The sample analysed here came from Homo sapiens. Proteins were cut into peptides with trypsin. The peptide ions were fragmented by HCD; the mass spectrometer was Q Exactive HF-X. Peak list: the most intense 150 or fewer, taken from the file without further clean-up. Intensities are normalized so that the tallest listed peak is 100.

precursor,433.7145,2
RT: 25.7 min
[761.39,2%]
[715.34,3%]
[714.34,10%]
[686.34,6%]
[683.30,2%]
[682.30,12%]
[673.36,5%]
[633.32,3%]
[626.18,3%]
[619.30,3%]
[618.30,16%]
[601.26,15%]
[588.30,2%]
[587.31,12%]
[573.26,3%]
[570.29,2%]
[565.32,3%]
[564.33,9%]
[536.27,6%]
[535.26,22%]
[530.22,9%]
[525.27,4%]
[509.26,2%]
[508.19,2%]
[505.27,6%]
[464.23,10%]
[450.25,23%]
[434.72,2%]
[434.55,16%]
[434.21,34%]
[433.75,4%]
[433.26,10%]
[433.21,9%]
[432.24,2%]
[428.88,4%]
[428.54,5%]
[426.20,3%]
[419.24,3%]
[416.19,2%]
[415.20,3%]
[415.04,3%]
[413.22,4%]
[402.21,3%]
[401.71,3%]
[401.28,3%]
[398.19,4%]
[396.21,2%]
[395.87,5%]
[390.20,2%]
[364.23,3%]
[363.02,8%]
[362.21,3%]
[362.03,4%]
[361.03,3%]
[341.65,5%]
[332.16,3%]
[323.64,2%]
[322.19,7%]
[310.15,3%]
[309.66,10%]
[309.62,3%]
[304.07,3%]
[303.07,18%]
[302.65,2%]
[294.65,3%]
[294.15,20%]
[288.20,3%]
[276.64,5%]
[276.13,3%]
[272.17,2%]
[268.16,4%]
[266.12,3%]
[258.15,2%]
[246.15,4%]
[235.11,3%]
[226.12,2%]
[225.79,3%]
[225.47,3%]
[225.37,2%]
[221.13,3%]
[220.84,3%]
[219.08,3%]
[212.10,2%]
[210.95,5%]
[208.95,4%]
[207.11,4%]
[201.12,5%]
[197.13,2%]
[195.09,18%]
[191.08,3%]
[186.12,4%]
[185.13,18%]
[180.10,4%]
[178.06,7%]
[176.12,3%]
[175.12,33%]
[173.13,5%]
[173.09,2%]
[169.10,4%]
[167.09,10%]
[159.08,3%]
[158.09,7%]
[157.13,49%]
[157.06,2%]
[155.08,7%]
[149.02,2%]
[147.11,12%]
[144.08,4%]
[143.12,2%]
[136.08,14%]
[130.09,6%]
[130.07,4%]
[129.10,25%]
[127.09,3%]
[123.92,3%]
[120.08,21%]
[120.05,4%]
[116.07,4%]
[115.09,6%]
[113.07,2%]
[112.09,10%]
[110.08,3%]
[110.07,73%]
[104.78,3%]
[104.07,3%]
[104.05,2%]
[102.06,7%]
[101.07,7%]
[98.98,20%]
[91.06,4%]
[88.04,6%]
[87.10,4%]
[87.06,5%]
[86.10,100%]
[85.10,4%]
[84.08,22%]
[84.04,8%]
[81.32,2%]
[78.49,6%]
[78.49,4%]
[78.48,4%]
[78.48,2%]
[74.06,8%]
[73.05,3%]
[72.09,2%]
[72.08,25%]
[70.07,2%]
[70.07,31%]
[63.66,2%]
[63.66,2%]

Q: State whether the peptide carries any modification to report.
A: Yes, this peptide carries oxidation on M3.

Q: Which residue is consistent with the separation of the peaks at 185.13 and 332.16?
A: Observed 147.03, residue mass 147.04, matched to methionine (M) with oxidation.

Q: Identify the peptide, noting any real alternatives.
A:
1) ALM(+15.99)ASMAR, probability 99%

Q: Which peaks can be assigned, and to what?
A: 86.10 [immonium L/I], 157.13 [a2], 175.12 [y1], 535.26 [y5], 185.13 [b2], 618.30 [y6-CH4SO], 682.30 [y6], 464.23 [y4], 112.09 [immonium R-NH3], 158.09 [y1-NH3], 536.27 [y5 13C], 341.65 [y6++], 87.10 [immonium L/I 13C], 268.16 [b3-CH4SO], 398.19 [y7++], 246.15 [y2], 332.16 [b3], 401.71 [precursor-CH4SO++], 176.12 [y1 13C], 619.30 [y6-CH4SO 13C], 402.21 [precursor-CH4SO++ 13C], 683.30 [y6 13C], 104.05 [immonium M]

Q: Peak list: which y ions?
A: y1, y2, y4, y5, y6 and y7.

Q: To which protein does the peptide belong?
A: Melanoma-associated antigen D2 (MAGED2, Q9UNF1), residues 208 to 215.

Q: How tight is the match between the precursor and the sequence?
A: The error is -0.6 ppm, given a calculated m/z of 433.7148.

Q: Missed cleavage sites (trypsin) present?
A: None were missed.